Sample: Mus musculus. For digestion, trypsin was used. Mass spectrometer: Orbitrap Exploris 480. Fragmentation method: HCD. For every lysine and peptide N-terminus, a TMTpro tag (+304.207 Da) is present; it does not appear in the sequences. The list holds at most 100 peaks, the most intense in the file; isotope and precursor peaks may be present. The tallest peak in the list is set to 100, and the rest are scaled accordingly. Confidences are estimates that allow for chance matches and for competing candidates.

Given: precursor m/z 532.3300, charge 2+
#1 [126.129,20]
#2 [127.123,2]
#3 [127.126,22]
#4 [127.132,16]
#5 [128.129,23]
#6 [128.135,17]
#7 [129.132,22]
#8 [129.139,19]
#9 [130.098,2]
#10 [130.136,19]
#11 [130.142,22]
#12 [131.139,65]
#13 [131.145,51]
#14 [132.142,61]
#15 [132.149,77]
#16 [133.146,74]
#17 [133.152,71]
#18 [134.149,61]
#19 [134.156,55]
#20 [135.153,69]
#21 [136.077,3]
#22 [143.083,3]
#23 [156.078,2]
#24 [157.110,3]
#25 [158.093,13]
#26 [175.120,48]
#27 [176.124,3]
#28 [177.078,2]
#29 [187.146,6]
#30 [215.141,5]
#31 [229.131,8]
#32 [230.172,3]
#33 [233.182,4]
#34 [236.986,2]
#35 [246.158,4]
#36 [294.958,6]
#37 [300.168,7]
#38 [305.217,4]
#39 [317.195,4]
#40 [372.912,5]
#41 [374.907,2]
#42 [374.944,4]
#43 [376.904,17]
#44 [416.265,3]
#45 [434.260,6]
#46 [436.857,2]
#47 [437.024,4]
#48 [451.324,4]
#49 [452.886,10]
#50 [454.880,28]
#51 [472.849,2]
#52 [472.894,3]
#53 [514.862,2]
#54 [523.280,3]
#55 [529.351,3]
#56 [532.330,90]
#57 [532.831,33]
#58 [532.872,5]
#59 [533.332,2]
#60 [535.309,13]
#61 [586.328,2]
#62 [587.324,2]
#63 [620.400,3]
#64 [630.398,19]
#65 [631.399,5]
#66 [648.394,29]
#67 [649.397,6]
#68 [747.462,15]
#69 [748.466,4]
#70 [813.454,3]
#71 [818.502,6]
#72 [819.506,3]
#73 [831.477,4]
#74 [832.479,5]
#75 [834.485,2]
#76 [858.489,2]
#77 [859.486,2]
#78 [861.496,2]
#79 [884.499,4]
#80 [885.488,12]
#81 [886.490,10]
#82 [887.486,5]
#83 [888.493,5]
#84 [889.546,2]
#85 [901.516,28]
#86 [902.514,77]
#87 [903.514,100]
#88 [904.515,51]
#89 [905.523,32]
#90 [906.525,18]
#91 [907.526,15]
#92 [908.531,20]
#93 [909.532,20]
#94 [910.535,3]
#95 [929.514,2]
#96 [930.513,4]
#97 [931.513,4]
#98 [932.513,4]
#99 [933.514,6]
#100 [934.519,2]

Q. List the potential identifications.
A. ETLVAAR
Estimated confidence: near certain, 99%

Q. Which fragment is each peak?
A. 126.129 [reporter ion] | 127.123 [reporter ion] | 127.126 [reporter ion] | 127.132 [reporter ion] | 128.129 [reporter ion] | 128.135 [reporter ion] | 129.132 [reporter ion] | 129.139 [reporter ion] | 130.136 [reporter ion] | 130.142 [reporter ion] | 131.139 [reporter ion] | 131.145 [reporter ion] | 132.142 [reporter ion] | 132.149 [reporter ion] | 133.146 [reporter ion] | 133.152 [reporter ion] | 134.149 [reporter ion] | 134.156 [reporter ion] | 135.153 [reporter ion] | 157.110 [y1-H2O] | 158.093 [y1-NH3] | 175.120 [y1] | 176.124 [y1 iso1] | 229.131 [y2-NH3] | 246.158 [y2] | 300.168 [y3-NH3] | 305.217 [cleaved tag] | 317.195 [y3] | 416.265 [y4] | 434.260 [b1] | 529.351 [y5] | 532.330 [prec++] | 532.831 [prec++ iso1] | 533.332 [prec++ iso2] | 535.309 [b2] | 620.400 [a3] | 630.398 [y6] | 631.399 [y6 iso1] | 648.394 [b3] | 649.397 [b3 iso1] | 747.462 [b4] | 748.466 [b4 iso1] | 818.502 [b5] | 819.506 [b5 iso1] | 889.546 [b6]

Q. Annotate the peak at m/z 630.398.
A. The ion at m/z 630.398 is y6, corresponding to the last 6 residues (TLVAAR), charge 1+.

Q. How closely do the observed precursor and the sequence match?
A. Computed m/z 532.3252, giving +9.1 ppm error.

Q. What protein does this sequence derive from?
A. von Willebrand factor A domain-containing protein 7 (Vwa7, Q9JHA8), residues 147 to 153.

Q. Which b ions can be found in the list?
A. b1, b2, b3, b4, b5 and b6.